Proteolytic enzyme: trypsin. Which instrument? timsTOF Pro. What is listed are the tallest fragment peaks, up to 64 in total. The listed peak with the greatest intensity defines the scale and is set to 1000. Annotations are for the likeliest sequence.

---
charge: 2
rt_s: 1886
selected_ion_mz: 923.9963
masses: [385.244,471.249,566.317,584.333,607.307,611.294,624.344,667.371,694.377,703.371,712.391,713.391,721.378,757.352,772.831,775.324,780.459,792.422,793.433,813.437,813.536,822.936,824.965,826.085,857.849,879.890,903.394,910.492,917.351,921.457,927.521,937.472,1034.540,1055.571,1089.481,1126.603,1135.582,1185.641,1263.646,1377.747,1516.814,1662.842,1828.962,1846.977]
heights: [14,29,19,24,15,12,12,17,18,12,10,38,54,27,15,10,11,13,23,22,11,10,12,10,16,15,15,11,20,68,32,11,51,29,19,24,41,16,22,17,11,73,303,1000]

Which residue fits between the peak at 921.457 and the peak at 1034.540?
The spacing comes out at 113.083. That corresponds to leucine or isoleucine (L/I), residue mass 113.084.

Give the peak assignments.
471.249 = b5; 566.317 = b6-H2O; 584.333 = b6; 694.377 = b7-H2O; 703.371 = y7-H2O; 712.391 = b7; 721.378 = y7; 792.422 = y8; 813.437 = b8; 822.936 = y16-H2O++; 921.457 = y9; 1034.540 = y10; 1055.571 = b10; 1126.603 = b11; 1135.582 = y11; 1263.646 = y12; 1662.842 = y16; 1846.977 = precursor

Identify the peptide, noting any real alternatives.
LAQTGLQTIEAGSFVSPK
Estimated confidence: 99%
Next best: nothing close

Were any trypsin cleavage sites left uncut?
No, none.

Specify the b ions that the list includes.
b5, b6, b7, b8, b10 and b11.

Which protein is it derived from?
hydroxymethylglutaryl-CoA lyase (PDIGIT_LOCUS12751, A0A9W4XT16), residues 129 to 146.

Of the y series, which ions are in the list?
y7, y8, y9, y10, y11, y12 and y16.